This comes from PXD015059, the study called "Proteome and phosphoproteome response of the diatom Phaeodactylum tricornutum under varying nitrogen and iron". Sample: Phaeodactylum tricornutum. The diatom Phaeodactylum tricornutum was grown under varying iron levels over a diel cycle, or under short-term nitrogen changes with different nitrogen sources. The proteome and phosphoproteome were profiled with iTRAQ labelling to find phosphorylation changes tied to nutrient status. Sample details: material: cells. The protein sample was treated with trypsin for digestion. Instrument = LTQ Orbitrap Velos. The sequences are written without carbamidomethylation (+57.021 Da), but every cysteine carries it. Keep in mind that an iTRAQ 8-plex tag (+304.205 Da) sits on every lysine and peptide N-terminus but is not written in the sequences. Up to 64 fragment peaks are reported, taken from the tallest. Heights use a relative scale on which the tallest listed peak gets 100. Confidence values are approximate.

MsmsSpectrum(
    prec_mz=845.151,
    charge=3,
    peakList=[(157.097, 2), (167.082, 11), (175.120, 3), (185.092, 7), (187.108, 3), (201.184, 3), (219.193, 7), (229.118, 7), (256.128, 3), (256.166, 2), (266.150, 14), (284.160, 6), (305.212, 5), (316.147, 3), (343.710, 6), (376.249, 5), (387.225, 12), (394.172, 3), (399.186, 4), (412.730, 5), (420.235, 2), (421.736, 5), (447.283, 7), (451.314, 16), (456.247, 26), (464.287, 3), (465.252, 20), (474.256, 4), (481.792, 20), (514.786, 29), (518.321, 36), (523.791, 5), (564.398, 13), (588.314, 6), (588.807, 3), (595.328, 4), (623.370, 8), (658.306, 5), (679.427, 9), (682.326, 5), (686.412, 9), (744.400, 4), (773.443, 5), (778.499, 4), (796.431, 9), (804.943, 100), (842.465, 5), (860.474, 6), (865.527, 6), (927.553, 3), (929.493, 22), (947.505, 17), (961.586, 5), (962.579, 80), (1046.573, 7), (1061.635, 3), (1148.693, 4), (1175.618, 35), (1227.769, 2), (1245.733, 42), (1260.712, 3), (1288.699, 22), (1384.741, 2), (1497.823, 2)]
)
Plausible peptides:
1. AAAPASSSVELPSVPSVDLK, probability 99%
Formula: C98[13C]14H189N27[15N]2O36; Theoretical neutral mass: 2532.4260 Da; Cleavages seen: 16 of 19; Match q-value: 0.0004; From protein: Uncharacterized protein (PHATRDRAFT_49964, B7GCG4); Residues: 210-229; Protein's organism: Phaeodactylum tricornutum; Precursor neutral mass: 2532.431 Da
Marked peaks: 157.097 int. PS-28; 167.082 int. PS-18; 185.092 int. PS; 187.108 int. SV; 229.118 int. VE; 256.128 int. PAS; 266.150 int. PSV-18; 284.160 int. PSV; 305.212 intact tag; 316.147 int. SVE; 376.249 b1; 399.186 int. PSVD; 447.283 b2; 451.314 y1; 481.792 y6(2+); 518.321 b3; 564.398 y2; 623.370 y9(2+); 679.427 y3; 686.412 b5; 773.443 b6; 778.499 y4; 842.465 b7-18; 860.474 b7; 865.527 y5; 929.493 b8-18; 947.505 b8; 962.579 y6; 1046.573 b9; 1175.618 b10; 1245.733 y9; 1260.712 a11; 1288.699 b11